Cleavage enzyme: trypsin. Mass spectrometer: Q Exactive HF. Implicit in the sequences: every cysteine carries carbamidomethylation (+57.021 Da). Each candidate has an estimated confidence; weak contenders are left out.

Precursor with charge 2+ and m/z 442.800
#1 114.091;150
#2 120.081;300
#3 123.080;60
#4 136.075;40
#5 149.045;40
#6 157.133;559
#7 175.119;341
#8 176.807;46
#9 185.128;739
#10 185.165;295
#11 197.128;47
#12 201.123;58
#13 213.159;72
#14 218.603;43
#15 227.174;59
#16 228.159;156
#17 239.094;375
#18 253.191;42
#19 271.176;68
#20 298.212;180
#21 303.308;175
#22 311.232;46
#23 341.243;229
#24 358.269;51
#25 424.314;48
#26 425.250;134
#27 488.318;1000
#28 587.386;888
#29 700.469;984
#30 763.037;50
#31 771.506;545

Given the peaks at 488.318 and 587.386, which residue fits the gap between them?
The match is valine (V): gap 99.068, residue mass 99.068.

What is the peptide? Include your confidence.
LALVSILR (almost certain, 99%)

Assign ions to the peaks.
a(2)	157.133
y(1)	175.119
b(2)	185.128
int LV-CO	185.165
int SI	201.123
int LV	213.159
int IL	227.174
y(2)-NH3	271.176
b(3)	298.212
y(4)	488.318
y(5)	587.386
y(6)	700.469
y(7)	771.506

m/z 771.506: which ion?
The peak at m/z 771.506 is the ion y(7), which here means the last 7 residues (ALVSILR), charge 1+.

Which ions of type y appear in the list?
y1, y4, y5, y6 and y7.

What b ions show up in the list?
b2 and b3.

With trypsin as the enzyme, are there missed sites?
Missed sites: 0.